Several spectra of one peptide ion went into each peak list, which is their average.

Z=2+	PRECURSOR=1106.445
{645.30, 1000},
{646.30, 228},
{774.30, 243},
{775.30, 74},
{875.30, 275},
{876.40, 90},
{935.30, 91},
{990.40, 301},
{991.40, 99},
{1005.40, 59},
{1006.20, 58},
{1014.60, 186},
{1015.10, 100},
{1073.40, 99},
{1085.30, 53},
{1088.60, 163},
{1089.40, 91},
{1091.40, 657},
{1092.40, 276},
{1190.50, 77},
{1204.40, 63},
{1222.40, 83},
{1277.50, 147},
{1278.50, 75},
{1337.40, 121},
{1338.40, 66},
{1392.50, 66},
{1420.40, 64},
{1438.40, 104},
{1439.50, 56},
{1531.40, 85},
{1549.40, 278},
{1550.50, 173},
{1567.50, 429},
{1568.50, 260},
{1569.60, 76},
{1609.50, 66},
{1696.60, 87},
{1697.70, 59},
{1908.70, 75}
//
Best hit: AISEDSGC(+57.02)DSVTDTEPEDER
Match confidence: 99%
Could also be: -
Modified residues: carbamidomethylation on C8
Monoisotopic mass: 2210.8757 Da
Share of listed intensity explained: 90%
Bond coverage: 12 of 19
Order not shown by the fragments: A1-I2, S3-D5, G7-C8, P16-D18, E19-R20
What each peak is: 645.30 [y_5] | 646.30 [y_5 M+1] | 774.30 [y_6] | 775.30 [y_6 M+1] | 875.30 [y_7] | 876.40 [y_7 M+1] | 935.30 [b_9] | 990.40 [y_8] | 991.40 [y_8 M+1] | 1014.60 [y_18^2] | 1073.40 [y_9-H2O] | 1091.40 [y_9] | 1092.40 [y_9 M+1] | 1190.50 [y_10] | 1204.40 [b_12-H2O] | 1222.40 [b_12] | 1277.50 [y_11] | 1278.50 [y_11 M+1] | 1337.40 [b_13] | 1338.40 [b_13 M+1] | 1392.50 [y_12] | 1420.40 [b_14-H2O] | 1438.40 [b_14] | 1439.50 [b_14 M+1] | 1549.40 [b_15-H2O] | 1550.50 [b_15-H2O M+1] | 1567.50 [b_15] | 1568.50 [b_15 M+1] | 1609.50 [y_14] | 1696.60 [y_15] | 1697.70 [y_15 M+1] | 1908.70 [b_18]

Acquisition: Species: Rattus norvegicus. Fragmentation: CID. Fragment tolerance: 0.5 m/z.